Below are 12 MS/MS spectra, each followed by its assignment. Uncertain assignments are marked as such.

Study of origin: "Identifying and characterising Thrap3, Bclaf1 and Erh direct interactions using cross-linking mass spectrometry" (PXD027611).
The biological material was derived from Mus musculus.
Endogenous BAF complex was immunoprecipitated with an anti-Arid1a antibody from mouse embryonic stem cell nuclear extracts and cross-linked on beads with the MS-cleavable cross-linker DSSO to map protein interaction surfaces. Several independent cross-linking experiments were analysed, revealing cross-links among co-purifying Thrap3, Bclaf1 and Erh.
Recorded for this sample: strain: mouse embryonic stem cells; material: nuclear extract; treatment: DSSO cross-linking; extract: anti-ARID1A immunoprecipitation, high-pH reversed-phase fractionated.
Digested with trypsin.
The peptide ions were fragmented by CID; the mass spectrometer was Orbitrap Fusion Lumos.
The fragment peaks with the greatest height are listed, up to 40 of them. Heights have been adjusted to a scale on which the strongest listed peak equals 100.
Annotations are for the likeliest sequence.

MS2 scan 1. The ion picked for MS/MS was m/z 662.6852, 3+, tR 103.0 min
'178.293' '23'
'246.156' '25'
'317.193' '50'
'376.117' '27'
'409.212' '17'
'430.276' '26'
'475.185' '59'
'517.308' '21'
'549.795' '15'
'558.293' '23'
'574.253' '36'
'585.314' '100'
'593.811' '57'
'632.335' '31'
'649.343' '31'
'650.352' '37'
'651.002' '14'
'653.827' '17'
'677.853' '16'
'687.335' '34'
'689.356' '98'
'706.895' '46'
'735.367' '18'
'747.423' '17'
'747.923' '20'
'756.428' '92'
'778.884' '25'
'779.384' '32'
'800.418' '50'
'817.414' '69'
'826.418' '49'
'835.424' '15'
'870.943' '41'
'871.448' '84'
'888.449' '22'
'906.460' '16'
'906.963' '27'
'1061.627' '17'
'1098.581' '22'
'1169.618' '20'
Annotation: y2 +AR = 246.156 | y3 +A = 317.193 | y4 +L = 430.276 | y5 +S = 517.308 | y6 +D = 632.335 | y7 +G = 689.356 | y8 +Q = 817.414 | y8 2+ = 409.212 | y9 +A = 888.449 | y11 2+ +NL = 558.293 | y12 2+ +A = 593.811 | y13 2+ +L = 650.352 | y14 2+ +L = 706.895 | y15 2+ +V = 756.428 | b3 +(+27.99)-EM(+15.99)A = 376.117 | b4 +V = 475.185 | b5 +V = 574.253 | b6 +L = 687.335 | b7 +L = 800.418 | b10 +ANL = 1098.581 | b11 +A = 1169.618 | y15-H2O 2+ = 747.423 | y15-NH3 2+ = 747.923
Proposed sequence: (+27.99)-EM(+15.99)AVVLLANLAQGDSLAAR
Estimated confidence: 0.85
Other candidates: nothing close
Formula: C84H144N24O29S; Calculated monoisotopic mass: 1985.0252 Da; Observed mass: 1985.034 Da

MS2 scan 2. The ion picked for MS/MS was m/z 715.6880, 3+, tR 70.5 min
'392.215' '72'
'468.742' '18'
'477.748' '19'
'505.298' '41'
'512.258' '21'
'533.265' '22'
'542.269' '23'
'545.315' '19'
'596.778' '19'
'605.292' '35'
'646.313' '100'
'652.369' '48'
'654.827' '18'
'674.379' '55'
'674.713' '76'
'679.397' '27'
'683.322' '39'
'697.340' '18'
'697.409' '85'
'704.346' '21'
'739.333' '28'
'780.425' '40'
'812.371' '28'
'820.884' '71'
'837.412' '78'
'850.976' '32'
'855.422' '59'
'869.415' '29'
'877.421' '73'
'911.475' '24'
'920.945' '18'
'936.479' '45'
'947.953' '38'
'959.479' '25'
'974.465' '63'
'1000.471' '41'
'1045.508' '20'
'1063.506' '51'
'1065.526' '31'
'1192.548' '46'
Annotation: y4 = 392.215 | y5 +I = 505.298 | y6 +F = 652.369 | y7 +Q = 780.425 | y9 2+ +NE = 512.258 | y11 2+ +EG = 605.292 | y12 2+ +V = 654.827 | b8 = 837.412 | b9 +V = 936.479 | b10 +E = 1065.526 | y10-NH3 = 1063.506 | y11-NH3 = 1192.548 | y11-NH3 2+ = 596.778 | y12-NH3 2+ = 646.313
Proposed sequence: LGE(-18.01)DNINVVEGNEQFISASK
Estimated confidence: 0.15
Other candidates: LGED(-18.01)NINVVEGNEQFISASK, probability 0.15
Observed mass: 2144.042 Da

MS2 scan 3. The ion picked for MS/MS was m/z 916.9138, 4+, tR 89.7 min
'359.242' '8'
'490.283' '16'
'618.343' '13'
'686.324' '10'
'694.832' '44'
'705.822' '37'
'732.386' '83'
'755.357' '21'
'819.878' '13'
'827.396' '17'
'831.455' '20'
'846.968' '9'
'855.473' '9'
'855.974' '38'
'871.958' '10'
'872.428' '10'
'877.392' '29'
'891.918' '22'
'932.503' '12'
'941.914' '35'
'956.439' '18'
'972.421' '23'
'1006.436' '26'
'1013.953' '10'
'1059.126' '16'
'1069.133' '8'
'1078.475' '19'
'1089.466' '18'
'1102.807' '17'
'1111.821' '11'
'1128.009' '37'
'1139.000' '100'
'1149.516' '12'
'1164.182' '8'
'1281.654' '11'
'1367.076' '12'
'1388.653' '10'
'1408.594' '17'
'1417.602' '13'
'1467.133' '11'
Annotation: y3 +IAR = 359.242 | y4 +M = 490.283 | y5 +Q = 618.343 | y6 +N = 732.386 | y7 +V = 831.455 | y8 +T = 932.503 | y12 = 1388.653 | y12 2+ = 694.832 | y14 2+ +E(+21.98)V = 819.878 | y15 2+ +D = 877.392 | y16 2+ +E = 941.914 | y17 2+ +E = 1006.436 | y27 3+ = 1069.133 | y28 3+ +Q = 1111.821 | y29 3+ +L = 1149.516 | b11 = 1281.654 | b14 2+ +QDE = 827.396 | b15 2+ +E = 891.918 | b16 2+ +E = 956.439 | b17 2+ +D = 1013.953 | b18 2+ +E(+21.98) = 1089.466 | b19 2+ +V = 1139.000 | b23 2+ = 1367.076 | b24 2+ +T = 1417.602 | b25 2+ +V = 1467.133 | y12-NH3 2+ = 686.324 | b24-H2O 2+ = 1408.594
Proposed sequence: AFLQAILEHEEQDEEEDEVPDDETVNQMIAR with a sodium ion in place of a proton (+21.982 Da) (unlocalised)
Estimated confidence: 0.90
Other candidates: nothing close
Observed mass: 3663.626 Da

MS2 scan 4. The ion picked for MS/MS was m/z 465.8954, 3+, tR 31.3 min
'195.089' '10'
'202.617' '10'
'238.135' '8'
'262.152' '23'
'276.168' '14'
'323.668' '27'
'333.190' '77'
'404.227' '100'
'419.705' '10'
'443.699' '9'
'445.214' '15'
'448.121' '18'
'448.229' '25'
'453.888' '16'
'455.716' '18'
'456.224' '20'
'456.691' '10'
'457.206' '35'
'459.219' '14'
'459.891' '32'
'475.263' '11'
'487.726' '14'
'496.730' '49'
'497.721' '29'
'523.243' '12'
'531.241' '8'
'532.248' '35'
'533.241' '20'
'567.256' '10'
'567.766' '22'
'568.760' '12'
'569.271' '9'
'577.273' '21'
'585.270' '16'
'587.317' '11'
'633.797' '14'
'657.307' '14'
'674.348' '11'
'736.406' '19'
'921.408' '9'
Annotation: y2 +SR = 262.152 | y3 +A = 333.190 | y4 +A = 404.227 | y4 2+ = 202.617 | y5 +A = 475.263 | y5 2+ = 238.135 | y8 2+ +GGG = 323.668 | b9 = 921.408 | b4-H2O = 445.214 | p-H2O 3+ = 459.891
Proposed sequence: (+27.99)-VFTSWTGGGAAASR
Estimated confidence: 0.40
Other candidates: nothing close
Observed mass: 1394.664 Da

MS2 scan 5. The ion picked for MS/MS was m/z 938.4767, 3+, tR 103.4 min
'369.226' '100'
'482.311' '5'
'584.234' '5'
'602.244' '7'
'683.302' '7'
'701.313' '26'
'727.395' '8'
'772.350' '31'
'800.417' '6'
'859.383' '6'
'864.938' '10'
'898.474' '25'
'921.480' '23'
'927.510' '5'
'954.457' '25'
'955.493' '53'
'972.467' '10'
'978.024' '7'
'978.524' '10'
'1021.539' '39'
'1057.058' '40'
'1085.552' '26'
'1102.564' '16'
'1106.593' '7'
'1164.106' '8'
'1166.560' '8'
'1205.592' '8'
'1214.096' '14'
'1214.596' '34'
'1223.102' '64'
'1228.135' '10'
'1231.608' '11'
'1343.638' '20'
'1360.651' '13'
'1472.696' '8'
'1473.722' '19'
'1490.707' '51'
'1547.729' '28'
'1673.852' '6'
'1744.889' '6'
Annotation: y3 +PPR = 369.226 | y4 +I = 482.311 | y6 +NM = 727.395 | y8 +SI = 927.510 | y14 2+ = 800.417 | y15 2+ +E = 864.938 | y16 2+ +L = 921.480 | y17 2+ +L = 978.024 | y18 2+ +S = 1021.539 | y19 2+ +A = 1057.058 | y20 2+ +V = 1106.593 | y21 2+ +D = 1164.106 | y22 2+ +Q = 1228.135 | b5 = 602.244 | b6 +V = 701.313 | b7 +A = 772.350 | b8 +S = 859.383 | b9 +L = 972.467 | b10 +L = 1085.552 | b11 +E = 1214.596 | b12 +E = 1343.638 | b13 +F = 1490.707 | b14 +G = 1547.729 | b5-H2O = 584.234 | b6-H2O = 683.302 | b9-H2O = 954.457 | b13-H2O = 1472.696 | y17 2+ isotope = 978.524
Proposed sequence: T(+27.99)TQQDVASLLEEFGPIESINMIPPR
Estimated confidence: 0.30
Other candidates: TT(+27.99)QQDVASLLEEFGPIESINMIPPR, probability 0.30; (+27.99)-TTQQDVASLLEEFGPIESINMIPPR, probability 0.20
Observed mass: 2812.408 Da

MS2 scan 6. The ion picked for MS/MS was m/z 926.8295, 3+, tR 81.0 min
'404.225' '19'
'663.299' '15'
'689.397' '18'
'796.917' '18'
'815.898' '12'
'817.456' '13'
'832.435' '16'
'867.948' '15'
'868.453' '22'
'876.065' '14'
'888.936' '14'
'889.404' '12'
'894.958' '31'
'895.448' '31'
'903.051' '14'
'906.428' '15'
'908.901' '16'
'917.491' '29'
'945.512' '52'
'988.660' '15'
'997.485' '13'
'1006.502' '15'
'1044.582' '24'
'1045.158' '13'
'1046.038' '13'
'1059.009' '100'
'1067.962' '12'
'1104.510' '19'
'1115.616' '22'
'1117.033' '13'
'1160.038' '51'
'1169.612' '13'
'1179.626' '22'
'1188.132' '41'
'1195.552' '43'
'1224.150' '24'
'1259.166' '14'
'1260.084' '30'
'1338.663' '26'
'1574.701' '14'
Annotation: y4 = 404.225 | y7 +ATI = 689.397 | y8 +Q = 817.456 | y9 +Q = 945.512 | y10 +V = 1044.582 | y11 +A = 1115.616 | b14 2+ = 796.917 | b15 2+ +A = 832.435 | b16 2+ +A = 867.948 | b17 2+ +V = 917.491 | b22 2+ = 1188.132 | b24 2+ +AA = 1259.166 | b9-NH3 = 997.485 | b22-NH3 2+ = 1179.626 | b16 2+ isotope = 868.453
Proposed sequence: MLQQQLSNAQLHSLAAVQQATIAASR
Estimated confidence: 0.90
Other candidates: nothing close
Formula: C117H200N38O38S; Calculated monoisotopic mass: 2777.4606 Da; Observed mass: 2777.467 Da

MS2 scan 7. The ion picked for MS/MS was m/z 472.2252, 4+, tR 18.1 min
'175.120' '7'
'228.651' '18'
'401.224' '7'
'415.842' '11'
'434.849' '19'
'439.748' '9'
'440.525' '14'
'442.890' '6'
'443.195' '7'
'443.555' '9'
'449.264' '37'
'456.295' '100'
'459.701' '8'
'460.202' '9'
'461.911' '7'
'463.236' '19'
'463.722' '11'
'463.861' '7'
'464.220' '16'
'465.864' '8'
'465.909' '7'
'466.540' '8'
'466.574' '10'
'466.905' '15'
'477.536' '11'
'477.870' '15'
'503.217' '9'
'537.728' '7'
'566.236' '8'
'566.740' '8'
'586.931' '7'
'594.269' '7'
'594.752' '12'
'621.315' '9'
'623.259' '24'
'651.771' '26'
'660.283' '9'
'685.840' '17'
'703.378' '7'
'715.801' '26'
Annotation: y1 +R = 175.120 | y4 +PLA = 456.295 | y4 2+ = 228.651 | b9 2+ = 459.701 | b10 2+ +S = 503.217 | b11 2+ +S(-18.01) = 537.728 | b12 2+ +G = 566.236 | b13 2+ +G = 594.752 | b14 2+ +G = 623.259 | b14 3+ = 415.842 | b15 2+ +G = 651.771 | b15 3+ = 434.849 | b16 2+ +Q = 715.801 | b16 3+ = 477.536 | b16 3+ isotope = 477.870 | b12 2+ isotope = 566.740
Proposed sequence: SHHAPM(+15.99)SPGSS(-18.01)GGGGQPLAR
Estimated confidence: 0.20
Other candidates: SHHAPMSP(+15.99)GSS(-18.01)GGGGQPLAR, probability 0.05; SHHAPM(+15.99)SPGS(-18.01)SGGGGQPLAR, probability 0.05
Observed mass: 1884.872 Da

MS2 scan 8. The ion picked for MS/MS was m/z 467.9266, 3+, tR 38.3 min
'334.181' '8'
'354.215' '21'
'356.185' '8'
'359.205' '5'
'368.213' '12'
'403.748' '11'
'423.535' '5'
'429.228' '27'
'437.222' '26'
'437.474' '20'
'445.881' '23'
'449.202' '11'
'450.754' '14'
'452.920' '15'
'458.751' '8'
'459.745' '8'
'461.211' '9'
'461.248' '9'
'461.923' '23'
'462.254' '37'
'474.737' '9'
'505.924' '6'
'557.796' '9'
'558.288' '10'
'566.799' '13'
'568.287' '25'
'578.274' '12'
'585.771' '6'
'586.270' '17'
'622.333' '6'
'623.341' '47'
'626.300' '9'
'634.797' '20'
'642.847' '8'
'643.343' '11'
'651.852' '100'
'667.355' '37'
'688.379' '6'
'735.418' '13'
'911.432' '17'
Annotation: y5 = 568.287 | y6 +V = 667.355 | y6 2+ = 334.181 | y10 2+ = 566.799 | y11 2+ +I = 623.341 | y12 2+ +G = 651.852 | b6 = 622.333 | b7 +L = 735.418 | b7 2+ = 368.213 | y10-H2O 2+ = 557.796 | y10-NH3 2+ = 558.288 | y12-H2O 2+ = 642.847 | y12-NH3 2+ = 643.343 | b7-H2O 2+ = 359.205 | p-H2O 3+ = 461.923 | p-NH3 3+ = 462.254
Proposed sequence: VGIQHSLVNQ(-17.03)PAR
Estimated confidence: 0.55
Other candidates: VGIQHSLVN(-17.03)QPAR, probability 0.15
Observed mass: 1400.758 Da

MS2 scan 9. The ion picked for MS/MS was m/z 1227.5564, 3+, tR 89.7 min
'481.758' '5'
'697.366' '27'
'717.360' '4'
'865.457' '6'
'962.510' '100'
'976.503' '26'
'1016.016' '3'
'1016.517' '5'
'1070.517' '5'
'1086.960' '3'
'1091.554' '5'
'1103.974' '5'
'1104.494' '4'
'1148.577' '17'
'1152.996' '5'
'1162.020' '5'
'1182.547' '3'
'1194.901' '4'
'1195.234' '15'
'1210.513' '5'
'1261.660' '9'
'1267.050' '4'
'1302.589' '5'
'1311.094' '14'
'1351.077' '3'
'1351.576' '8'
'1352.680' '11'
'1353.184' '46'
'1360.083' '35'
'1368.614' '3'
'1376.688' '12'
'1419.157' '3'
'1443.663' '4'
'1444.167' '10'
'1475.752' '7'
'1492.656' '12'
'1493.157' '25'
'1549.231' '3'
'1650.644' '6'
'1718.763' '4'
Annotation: y7 = 697.366 | y9 +PA = 865.457 | y10 +P = 962.510 | y10 2+ = 481.758 | y11 +E = 1091.554 | y12 +G = 1148.577 | y13 +L = 1261.660 | y14 +D = 1376.688 | y15 +V = 1475.752 | y21 2+ = 1016.016 | b11 = 1182.547 | b13 +AD = 1368.614 | b15 +S(+79.97)D = 1650.644 | b22 2+ = 1152.996 | b23 2+ +D = 1210.513 | b24 2+ +L = 1267.050 | b26 2+ +GE = 1360.083 | b29 2+ +PPA = 1492.656 | b26-H3PO4 2+ = 1311.094 | b26-H2O 2+ = 1351.077 | b26-NH3 2+ = 1351.576 | b29-H3PO4 2+ = 1443.663 | p-H3PO4 3+ = 1194.901 | y21 2+ isotope = 1016.517 | p-H3PO4 3+ isotope = 1195.234 | b29-H3PO4 2+ isotope = 1444.167 | b29 2+ isotope = 1493.157
Proposed sequence: APEGDDFLSLHADS(+79.97)DGEGALQVDLGEPPAPPAADAR
Estimated confidence: 0.80
Other candidates: nothing close
Observed mass: 3679.647 Da

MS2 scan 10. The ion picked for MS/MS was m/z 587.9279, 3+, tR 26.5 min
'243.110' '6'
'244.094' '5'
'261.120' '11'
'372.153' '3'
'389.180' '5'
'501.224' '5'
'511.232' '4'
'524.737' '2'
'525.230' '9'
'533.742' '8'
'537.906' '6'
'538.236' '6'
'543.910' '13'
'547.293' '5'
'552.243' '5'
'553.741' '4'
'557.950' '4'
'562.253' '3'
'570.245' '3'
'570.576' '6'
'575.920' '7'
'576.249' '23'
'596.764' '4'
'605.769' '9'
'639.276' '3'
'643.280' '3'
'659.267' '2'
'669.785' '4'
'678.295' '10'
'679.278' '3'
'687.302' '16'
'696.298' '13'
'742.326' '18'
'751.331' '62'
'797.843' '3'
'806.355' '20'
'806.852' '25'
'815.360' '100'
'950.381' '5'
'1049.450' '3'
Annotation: y2 +QN = 261.120 | y3 +Q = 389.180 | y4 +Y = 552.243 | y5 +S = 639.276 | y6 +G = 696.298 | b11 2+ = 533.742 | b12 2+ +G = 562.253 | b13 2+ +S = 605.769 | b14 2+ +Y = 687.302 | b15 2+ +Q = 751.331 | b16 2+ +Q = 815.360 | y2-H2O = 243.110 | y2-NH3 = 244.094 | y3-NH3 = 372.153 | b10-NH3 = 950.381 | b11-NH3 = 1049.450 | b11-H2O 2+ = 524.737 | b11-NH3 2+ = 525.230 | b12-NH3 2+ = 553.741 | b13-H2O 2+ = 596.764 | b15-H2O 2+ = 742.326 | b16-H2O 2+ = 806.355 | b16-NH3 2+ = 806.852
Proposed sequence: QPSGGQMHSGVGSYQQN
Estimated confidence: 0.90
Other candidates: nothing close
Formula: C71H108N24O27S; Calculated monoisotopic mass: 1760.7536 Da; Observed mass: 1760.762 Da

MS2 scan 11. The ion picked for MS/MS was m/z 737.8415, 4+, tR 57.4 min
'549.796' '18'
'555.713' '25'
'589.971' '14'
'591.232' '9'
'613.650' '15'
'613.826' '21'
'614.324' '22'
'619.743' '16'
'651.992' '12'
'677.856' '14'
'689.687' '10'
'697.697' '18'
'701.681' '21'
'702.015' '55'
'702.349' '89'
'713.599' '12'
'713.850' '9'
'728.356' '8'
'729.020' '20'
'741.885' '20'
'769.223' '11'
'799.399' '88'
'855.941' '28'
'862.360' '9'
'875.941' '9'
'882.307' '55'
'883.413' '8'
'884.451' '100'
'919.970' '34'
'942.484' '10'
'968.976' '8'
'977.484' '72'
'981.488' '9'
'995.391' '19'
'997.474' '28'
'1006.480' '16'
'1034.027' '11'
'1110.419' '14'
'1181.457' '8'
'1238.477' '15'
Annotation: y7 = 942.484 | y8 2+ +R = 549.796 | y9 2+ +Q = 613.826 | y10 2+ +Q = 677.856 | y11 2+ +Q = 741.885 | y12 2+ +D = 799.399 | y13 2+ +L = 855.941 | y14 2+ +G = 884.451 | y14 3+ = 589.971 | y15 2+ +A = 919.970 | y15 3+ = 613.650 | y16 2+ +D = 977.484 | y16 3+ = 651.992 | y17 2+ +L = 1034.027 | y17 3+ = 689.687 | b6 = 769.223 | b7 +I = 882.307 | b8 +L = 995.391 | b9 +D = 1110.419 | b9 2+ = 555.713 | b10 +A = 1181.457 | b10 2+ = 591.232 | b11 +G = 1238.477 | b11 2+ = 619.743 | y14-NH3 2+ = 875.941 | y16-NH3 2+ = 968.976 | y9 2+ isotope = 614.324
Proposed sequence: Y(+79.97)HSADDILDAGLDQQQRPQYIHER
Estimated confidence: 0.99
Other candidates: nothing close
Formula: C123H187N38O45P; Calculated monoisotopic mass: 2947.3250 Da; Observed mass: 2947.337 Da

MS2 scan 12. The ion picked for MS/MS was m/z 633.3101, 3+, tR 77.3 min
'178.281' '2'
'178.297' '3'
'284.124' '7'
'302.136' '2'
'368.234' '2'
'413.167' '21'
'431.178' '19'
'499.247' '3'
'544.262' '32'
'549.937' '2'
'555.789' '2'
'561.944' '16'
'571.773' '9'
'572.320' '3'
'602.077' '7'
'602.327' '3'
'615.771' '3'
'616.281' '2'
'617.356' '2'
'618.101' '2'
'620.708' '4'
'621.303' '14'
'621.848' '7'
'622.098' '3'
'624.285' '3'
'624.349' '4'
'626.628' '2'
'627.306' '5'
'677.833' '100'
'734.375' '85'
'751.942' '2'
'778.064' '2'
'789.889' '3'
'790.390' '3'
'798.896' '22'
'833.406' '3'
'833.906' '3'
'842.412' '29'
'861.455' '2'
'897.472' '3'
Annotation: y8 2+ = 499.247 | y11 2+ +PIM(+15.99) = 677.833 | y12 2+ +L = 734.375 | y13 2+ +E = 798.896 | y14 2+ +S = 842.412 | y14 3+ = 561.944 | b3 +(+27.99)-SVS = 302.136 | b4 +E = 431.178 | b5 +L = 544.262 | y13-H2O 2+ = 789.889 | y13-NH3 2+ = 790.390 | y14-H2O 2+ = 833.406 | y14-NH3 2+ = 833.906 | b3-H2O = 284.124 | b4-H2O = 413.167 | p-H2O 3+ = 627.306
Proposed sequence: (+27.99)-SVSELPIM(+15.99)HQDWLNGK
Estimated confidence: 0.35
Other candidates: nothing close
Observed mass: 1896.908 Da